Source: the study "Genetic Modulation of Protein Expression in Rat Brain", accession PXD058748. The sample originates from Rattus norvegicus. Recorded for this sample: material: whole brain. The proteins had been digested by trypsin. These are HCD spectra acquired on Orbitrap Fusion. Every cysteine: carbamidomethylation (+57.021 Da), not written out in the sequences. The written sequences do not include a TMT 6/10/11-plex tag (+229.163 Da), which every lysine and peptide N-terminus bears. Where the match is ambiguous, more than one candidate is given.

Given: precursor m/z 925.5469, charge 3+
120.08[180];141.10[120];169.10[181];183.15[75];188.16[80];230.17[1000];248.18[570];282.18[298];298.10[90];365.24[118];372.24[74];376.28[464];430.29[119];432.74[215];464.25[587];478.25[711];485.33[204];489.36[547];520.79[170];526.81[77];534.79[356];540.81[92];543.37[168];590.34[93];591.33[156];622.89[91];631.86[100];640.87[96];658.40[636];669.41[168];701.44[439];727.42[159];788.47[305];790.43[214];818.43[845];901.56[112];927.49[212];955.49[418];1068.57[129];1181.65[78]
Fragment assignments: [(376.28, "y1"), (489.36, "y2"), (701.44, "y4"), (788.47, "y5"), (901.56, "y6"), (430.29, "b2"), (543.37, "b3"), (658.40, "b4"), (818.43, "b5"), (955.49, "b6"), (478.25, "b6^2+"), (1068.57, "b7"), (534.79, "b7^2+"), (1181.65, "b8"), (591.33, "b8^2+"), (790.43, "a5"), (927.49, "a6"), (141.10, "internal PA-CO"), (169.10, "internal PA"), (282.18, "internal IPA"), (298.10, "internal CH"), (230.17, "intact tag")]
Possible sequences:
* SLLDCHIIPALLQGLLSPDLK	0.99
Modifications: only the fixed ones
Chemical formula: C121[13C]8H218N28[15N]2O34S
Calculated mass: 2773.6182 Da
Error: +0.3 ppm
Backbone bonds with an ion: 12 of 20
Neutral mass: 2773.619 Da
Residues whose order the peaks leave open: S1-L2, P9-L15, P18-D19